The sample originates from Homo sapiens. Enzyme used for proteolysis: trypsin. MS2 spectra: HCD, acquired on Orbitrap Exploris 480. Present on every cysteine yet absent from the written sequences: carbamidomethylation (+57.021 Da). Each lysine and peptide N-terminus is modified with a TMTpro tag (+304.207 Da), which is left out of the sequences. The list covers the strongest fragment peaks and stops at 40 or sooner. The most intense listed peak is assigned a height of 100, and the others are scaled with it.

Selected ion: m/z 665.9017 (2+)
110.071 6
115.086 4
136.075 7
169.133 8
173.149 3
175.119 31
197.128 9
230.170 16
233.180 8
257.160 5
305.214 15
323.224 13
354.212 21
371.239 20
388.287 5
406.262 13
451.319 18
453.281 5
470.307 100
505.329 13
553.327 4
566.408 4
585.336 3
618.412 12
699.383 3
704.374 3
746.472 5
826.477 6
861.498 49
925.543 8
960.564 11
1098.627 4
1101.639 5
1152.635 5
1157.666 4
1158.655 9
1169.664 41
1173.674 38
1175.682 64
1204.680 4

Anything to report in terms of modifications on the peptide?
None to report.

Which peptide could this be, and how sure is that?
- TVLQDVPVR (99%)

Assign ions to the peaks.
175.119 -> y1, 371.239 -> y3, 470.307 -> y4, 585.336 -> y5, 826.477 -> y7, 925.543 -> y8, 406.262 -> b1, 505.329 -> b2, 618.412 -> b3, 746.472 -> b4, 861.498 -> b5, 960.564 -> b6, 257.160 -> y2-17, 354.212 -> y3-17, 453.281 -> y4-17, 169.133 -> internal-VP-28, 197.128 -> internal-VP, 305.214 -> whole tag

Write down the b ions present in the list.
b1, b2, b3, b4, b5 and b6.

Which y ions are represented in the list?
y1, y3, y4, y5, y7 and y8.